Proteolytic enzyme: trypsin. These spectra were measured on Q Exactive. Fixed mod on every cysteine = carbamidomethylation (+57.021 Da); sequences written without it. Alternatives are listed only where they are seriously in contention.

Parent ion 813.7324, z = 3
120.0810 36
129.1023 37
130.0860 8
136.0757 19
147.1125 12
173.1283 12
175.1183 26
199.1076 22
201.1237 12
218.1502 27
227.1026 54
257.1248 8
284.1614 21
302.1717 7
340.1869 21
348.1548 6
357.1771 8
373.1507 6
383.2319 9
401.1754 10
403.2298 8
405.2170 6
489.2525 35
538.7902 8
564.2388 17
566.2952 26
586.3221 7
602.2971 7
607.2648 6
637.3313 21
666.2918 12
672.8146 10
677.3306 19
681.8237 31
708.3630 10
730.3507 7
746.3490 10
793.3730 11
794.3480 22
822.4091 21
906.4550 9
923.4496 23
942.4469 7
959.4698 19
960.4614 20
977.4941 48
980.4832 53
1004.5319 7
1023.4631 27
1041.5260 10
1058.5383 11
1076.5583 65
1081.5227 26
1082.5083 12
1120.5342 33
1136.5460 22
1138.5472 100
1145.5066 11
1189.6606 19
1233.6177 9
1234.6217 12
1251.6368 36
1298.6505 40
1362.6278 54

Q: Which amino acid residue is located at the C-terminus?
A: Lysine (K).

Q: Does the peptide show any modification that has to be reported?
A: Yes. What should be reported: oxidation on M17.

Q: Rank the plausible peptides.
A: GSQQYISLTVPELTQQM(+15.99)WDAK
Certainty: 0.99

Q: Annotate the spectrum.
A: 129.1023: y1-H2O; 130.0860: y1-NH3; 136.0757: imm. Y; 147.1125: y1; 201.1237: y2-NH3; 218.1502: y2; 284.1614: internal-SLT-H2O; 302.1717: internal-SLT; 340.1869: internal-PEL; 373.1507: internal-WDA; 401.1754: b4; 564.2388: b5; 602.2971: y5-CH4SO; 666.2918: y5; 672.8146: y11-H2O(2+); 677.3306: b6; 681.8237: y11(2+); 730.3507: y6-CH4SO; 746.3490: b7-H2O; 794.3480: y6; 960.4614: b9-H2O; 1023.4631: y8; 1136.5460: y9; 1362.6278: y11
Probable second peptide in the scan: FTDKDVSIAVILGTGTNAAYVER, 3+, precursor 814.10. Ions: 175.1183: y1; 403.2298: y3; 566.2952: y4; 637.3313: y5; 708.3630: y6; 793.3730: b7; 822.4091: y7; 906.4550: b8; 977.4941: b9; 980.4832: y9; 1076.5583: b10; 1081.5227: y10; 1138.5472: y11; 1251.6368: y12